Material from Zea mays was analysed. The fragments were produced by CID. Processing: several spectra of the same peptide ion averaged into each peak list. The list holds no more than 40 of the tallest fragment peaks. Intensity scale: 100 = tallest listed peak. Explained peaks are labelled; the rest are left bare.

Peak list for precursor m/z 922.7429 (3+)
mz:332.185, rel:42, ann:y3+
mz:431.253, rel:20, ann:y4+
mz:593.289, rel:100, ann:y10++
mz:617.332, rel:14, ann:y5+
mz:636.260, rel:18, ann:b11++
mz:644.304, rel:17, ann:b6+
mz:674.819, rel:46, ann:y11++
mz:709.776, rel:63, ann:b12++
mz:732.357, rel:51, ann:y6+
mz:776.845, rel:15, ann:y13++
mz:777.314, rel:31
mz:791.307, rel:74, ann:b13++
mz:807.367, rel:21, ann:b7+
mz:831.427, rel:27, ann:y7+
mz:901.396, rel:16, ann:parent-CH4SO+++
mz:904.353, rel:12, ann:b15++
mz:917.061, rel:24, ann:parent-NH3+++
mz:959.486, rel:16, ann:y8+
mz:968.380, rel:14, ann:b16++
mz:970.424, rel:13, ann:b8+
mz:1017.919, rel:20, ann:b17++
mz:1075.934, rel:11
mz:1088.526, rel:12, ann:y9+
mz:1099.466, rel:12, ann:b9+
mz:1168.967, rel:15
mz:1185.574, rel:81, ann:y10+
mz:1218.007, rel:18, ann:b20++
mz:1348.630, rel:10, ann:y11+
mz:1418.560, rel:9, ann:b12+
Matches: {"GGRPEFYYEDGM(ox)YPEQVDWVGQK": "99%"}
Modifications: oxidation on M12
Chemical formula: C125H172N30O40S
Calculated mass: 2765.2068 Da